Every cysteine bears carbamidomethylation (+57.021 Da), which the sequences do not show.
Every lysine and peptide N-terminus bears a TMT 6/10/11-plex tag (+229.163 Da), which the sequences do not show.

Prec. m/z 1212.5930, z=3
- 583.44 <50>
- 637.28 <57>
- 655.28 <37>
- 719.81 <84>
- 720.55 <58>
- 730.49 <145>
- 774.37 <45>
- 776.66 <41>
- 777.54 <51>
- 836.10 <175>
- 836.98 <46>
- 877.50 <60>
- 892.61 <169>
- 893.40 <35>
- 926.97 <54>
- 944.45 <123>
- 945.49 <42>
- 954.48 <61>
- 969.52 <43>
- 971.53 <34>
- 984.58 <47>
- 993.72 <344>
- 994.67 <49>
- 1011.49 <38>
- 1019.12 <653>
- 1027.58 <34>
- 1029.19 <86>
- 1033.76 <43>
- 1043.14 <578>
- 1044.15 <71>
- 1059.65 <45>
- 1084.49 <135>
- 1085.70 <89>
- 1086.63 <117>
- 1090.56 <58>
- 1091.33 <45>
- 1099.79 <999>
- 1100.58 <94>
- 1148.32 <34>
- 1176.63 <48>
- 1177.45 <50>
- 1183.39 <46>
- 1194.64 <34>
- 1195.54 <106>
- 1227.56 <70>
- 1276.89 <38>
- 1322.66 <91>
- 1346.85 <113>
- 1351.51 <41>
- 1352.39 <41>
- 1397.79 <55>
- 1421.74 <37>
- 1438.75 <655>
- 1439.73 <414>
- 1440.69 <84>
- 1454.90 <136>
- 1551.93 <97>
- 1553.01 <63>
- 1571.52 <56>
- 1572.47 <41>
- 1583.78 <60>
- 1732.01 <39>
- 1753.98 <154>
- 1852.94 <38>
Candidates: {"DNPHFEN(deam)GETSIVISDVLPGGPADGLLQENDR": "80%"}
Observed mass: 3634.757 Da
Fragment annotation:
y14^2: 719.81
y6: 774.37
b13^2: 836.10
b14^2: 892.61
y18^2: 926.97
y8: 944.45
y8+i: 945.49
b6: 969.52
b16-H2O^2: 984.58
b16^2: 993.72
b17^2: 1043.14
y9: 1059.65
b7: 1084.49
b18-H2O^2: 1090.56
b18^2: 1099.79
b19^2: 1148.32
b20^2: 1176.63
y11: 1227.56
y25^2: 1276.89
b24^2: 1346.85
y14-NH3: 1421.74
y14: 1438.75
y14+i: 1439.73
y15: 1551.93
y15+i: 1553.01

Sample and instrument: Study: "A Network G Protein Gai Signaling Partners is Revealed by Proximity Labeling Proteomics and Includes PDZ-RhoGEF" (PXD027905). Species sampled: Homo sapiens. The digest was prepared with trypsin. Measured on Orbitrap Fusion (CID). Fragment m/z values are accurate only to about 0.5.